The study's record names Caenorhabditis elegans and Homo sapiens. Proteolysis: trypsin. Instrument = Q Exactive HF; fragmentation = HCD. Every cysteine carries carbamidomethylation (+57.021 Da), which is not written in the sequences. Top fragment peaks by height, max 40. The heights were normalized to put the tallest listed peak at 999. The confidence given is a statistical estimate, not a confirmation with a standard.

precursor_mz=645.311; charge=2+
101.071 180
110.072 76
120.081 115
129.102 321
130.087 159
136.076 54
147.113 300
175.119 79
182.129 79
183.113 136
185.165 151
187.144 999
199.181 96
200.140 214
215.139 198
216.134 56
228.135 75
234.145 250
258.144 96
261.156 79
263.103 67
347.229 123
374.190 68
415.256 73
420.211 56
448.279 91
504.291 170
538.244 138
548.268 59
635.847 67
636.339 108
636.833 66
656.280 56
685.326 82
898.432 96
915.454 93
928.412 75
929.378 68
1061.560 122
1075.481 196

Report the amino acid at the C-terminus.
Lysine, written K.

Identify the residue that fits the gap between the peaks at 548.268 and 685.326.
The separation is 137.058, consistent with histidine (H) at residue mass 137.059.

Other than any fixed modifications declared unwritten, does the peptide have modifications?
None.

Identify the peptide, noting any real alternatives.
TIFDQHQGTDK - firm, 99%

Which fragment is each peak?
147.113: y1, 420.211: y4, 548.268: y5, 685.326: y6, 928.412: y8, 1075.481: y9, 538.244: y9^2, 215.139: b2, 129.102: y1-H2O, 130.087: y1-NH3, 187.144: a2, 263.103: int(FD), 101.071: Q immonium, 110.072: H immonium, 120.081: F immonium

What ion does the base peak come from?
m/z: 187.144 | Ion: a2 | Description: the first 2 residues (TI), charge 1+, minus CO